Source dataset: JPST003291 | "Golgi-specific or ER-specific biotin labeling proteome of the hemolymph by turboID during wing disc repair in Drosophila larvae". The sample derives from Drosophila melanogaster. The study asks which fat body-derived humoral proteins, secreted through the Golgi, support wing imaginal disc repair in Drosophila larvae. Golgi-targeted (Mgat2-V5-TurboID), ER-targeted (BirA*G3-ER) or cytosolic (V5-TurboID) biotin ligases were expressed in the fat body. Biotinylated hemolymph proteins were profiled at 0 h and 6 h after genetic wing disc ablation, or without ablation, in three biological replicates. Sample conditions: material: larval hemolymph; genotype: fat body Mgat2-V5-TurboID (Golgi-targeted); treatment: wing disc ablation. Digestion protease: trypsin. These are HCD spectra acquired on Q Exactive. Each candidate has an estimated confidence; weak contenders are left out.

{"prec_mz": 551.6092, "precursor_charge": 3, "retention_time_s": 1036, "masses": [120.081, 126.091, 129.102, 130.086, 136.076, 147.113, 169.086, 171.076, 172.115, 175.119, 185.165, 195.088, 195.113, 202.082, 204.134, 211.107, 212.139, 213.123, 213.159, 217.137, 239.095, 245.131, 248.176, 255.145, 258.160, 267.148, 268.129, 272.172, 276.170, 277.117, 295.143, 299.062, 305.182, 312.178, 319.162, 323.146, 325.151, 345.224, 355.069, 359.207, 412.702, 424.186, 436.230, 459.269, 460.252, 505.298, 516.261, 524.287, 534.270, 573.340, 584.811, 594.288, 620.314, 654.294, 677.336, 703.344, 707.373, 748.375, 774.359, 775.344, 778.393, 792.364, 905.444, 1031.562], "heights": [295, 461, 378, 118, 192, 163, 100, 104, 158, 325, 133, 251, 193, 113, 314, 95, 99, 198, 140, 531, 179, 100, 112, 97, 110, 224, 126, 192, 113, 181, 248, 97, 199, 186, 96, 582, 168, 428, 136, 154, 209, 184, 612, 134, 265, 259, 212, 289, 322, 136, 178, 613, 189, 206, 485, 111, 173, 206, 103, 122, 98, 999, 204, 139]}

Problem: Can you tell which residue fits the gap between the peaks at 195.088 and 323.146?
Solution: Subtraction gives 128.058, which matches the residue mass of glutamine (Q) (128.059).

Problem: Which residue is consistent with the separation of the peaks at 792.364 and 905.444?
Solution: Difference 113.080, in line with leucine or isoleucine (L/I) (residue mass 113.084).

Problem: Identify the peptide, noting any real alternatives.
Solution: GHQIPSQIN(deam)GGYQPR [99%]

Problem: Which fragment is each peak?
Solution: 136.076 Y immonium; 175.119 y1; 195.088 b2; 255.145 y2-NH3; 267.148 b5^2; 272.172 y2; 323.146 b3; 436.230 b4; 516.261 b5-NH3; 620.314 b6; 677.336 y6; 748.375 b7; 775.344 y7-NH3; 792.364 y7; 905.444 y8

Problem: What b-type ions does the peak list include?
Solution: b2, b3, b4, b5, b6 and b7.

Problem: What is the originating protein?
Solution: SD02860p (teq, Q960G6), residues 834 to 848.

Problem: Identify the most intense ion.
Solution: What appears at m/z 792.364 is y7, namely the last 7 residues (NGGYQPR), charge 1+.